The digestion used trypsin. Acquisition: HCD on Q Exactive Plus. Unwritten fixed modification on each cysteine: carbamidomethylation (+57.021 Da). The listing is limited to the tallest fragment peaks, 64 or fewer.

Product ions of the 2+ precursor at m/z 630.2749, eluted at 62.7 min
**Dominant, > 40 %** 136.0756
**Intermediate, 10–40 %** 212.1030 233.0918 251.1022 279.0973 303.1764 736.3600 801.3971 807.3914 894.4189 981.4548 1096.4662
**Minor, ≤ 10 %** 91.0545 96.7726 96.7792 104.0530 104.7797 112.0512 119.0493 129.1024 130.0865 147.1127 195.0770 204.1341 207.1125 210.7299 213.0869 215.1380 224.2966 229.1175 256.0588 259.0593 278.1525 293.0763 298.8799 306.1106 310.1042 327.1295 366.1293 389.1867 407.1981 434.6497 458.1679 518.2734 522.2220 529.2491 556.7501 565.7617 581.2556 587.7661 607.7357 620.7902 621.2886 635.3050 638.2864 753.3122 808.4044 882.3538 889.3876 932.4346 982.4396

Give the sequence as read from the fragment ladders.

Precursor record: m/z 630.2749 | charge 2+ | neutral mass 1258.535 Da.

The y-ion series, read from the C-terminus, with a start of 19.018 (water plus a proton):
y1 147.1127: +128.0949 = K
y2 278.1525: +131.0398 = M
y3 407.1981: +129.0456 = E
y4 522.2220: +115.0239 = D
y5 635.3050: +113.0830 = L/I
y6 736.3600: +101.0550 = T
y7 807.3914: +71.0314 = A
y8 894.4189: +87.0275 = S
y9 981.4548: +87.0359 = S
From the end of the y ladder to the whole peptide (MH+): 278.09 = possibly D + Y, or M + M(+15.99) (order not shown)

b series read N-terminus first; origin at a proton (1.007):
b2 279.0973: +278.0900 = possibly D + Y, or F + M, or M + M(+15.99) (order not shown)
b3 366.1293: +87.0320 = S

Partial sequence: [278.0900]SSATLDEMK. Each L may be isoleucine.

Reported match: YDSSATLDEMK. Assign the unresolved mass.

Gap 278.0900 -> YD (278.090)
Peptide mass: 1258.539 Da (calculated).

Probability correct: 99%
Annotation: [(136.0756, "imm(Y)"), (279.0973, "b2"), (981.4548, "y9"), (251.1022, "a2"), (736.3600, "y6"), (807.3914, "y7"), (894.4189, "y8"), (129.1024, "y1-H2O"), (147.1127, "y1"), (522.2220, "y4"), (635.3050, "y5"), (130.0865, "y1-NH3"), (366.1293, "b3"), (278.1525, "y2"), (407.1981, "y3"), (389.1867, "y3-H2O"), (104.0530, "imm(M)"), (229.1175, "int. LD"), (215.1380, "int. TL")]